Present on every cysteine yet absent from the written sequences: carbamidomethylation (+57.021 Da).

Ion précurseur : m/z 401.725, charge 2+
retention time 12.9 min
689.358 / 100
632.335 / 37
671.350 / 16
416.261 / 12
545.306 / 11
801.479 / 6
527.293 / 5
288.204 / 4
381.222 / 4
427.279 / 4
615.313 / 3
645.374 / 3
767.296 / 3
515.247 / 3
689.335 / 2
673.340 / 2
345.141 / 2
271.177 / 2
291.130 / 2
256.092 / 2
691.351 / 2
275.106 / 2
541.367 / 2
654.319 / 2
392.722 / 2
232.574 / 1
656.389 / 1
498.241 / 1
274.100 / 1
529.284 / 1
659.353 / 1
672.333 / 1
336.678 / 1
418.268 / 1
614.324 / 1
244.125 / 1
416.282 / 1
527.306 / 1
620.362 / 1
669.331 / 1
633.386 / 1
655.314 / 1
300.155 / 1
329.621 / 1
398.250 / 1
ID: LGSEQLR (prob. 0.99)
Modifications: none | Calculated mass: 801.4345 Da | Intensity explained: 79% | Bonds covered: 5 of 6 | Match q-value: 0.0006 | Organism: Brucella abortus | Observed mass: 801.435 Da | Residues whose order the peaks leave open: L6-R7
Matched peaks: y2-NH3+ at 271.18 | y2+ at 288.20 | int(SEQ) at 345.14 | parent-H2O++ at 392.72 | y3-H2O+ at 398.25 | y3+ at 416.26 | b5+ at 515.25 | y4-H2O+ at 527.29 | y4+ at 545.31 | y5-H2O+ at 614.32 | y5-NH3+ at 615.31 | y5+ at 632.34 | y6-H2O+ at 671.35 | y6-NH3+ at 672.33 | y6+ at 689.36

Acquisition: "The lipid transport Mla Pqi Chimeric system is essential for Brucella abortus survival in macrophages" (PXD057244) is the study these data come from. Taxonomy: Brucella abortus. Experimental condition: material: cell lysate; extract: Strep-tag affinity pull-down of MpcA (MagStrep XT beads). Enzyme used for proteolysis: trypsin. MS instrument: timsTOF Pro.